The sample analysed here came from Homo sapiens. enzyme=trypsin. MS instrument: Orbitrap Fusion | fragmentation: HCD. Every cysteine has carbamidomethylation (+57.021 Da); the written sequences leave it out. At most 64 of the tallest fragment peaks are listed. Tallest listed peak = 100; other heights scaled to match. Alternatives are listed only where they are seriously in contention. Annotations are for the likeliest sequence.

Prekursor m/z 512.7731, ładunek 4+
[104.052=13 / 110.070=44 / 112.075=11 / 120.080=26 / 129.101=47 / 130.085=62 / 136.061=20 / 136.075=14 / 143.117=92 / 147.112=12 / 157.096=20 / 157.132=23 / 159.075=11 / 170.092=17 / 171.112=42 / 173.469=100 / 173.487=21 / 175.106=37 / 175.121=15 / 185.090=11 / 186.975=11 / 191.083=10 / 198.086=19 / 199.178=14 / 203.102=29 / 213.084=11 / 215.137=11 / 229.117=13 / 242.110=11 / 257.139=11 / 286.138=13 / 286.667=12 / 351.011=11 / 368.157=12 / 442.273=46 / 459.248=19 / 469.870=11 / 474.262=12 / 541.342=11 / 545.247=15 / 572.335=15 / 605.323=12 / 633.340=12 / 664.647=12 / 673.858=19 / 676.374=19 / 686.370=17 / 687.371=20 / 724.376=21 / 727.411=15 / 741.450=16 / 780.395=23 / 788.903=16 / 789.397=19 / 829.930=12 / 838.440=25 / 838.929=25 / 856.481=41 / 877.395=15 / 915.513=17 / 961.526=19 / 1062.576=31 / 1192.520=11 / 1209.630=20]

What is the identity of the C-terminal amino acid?
R, arginine.

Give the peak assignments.
175.121 [y1]; 459.248 [y3]; 572.335 [y4]; 286.667 [y4(2+)]; 686.370 [y5]; 961.526 [y7]; 1062.576 [y8]; 1209.630 [y9]; 605.323 [y9(2+)]; 673.858 [y10(2+)]; 724.376 [y11(2+)]; 788.903 [y12(2+)]; 838.440 [y13(2+)]; 203.102 [b2]; 780.395 [y12-NH3(2+)]; 829.930 [y13-NH3(2+)]; 185.090 [b2-H2O]; 242.110 [b3-H2O]; 175.106 [a2]; 368.157 [ETH internal]; 110.070 [imm H]; 120.080 [imm F]

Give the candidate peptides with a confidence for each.
1. TTGIVETHFTFKNLHFR 99%

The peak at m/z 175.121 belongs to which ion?
At m/z 175.121: y1, corresponding to the last residue (R), charge 1+.

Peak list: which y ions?
y1, y3, y4, y5, y7, y8, y9, y10, y11, y12 and y13.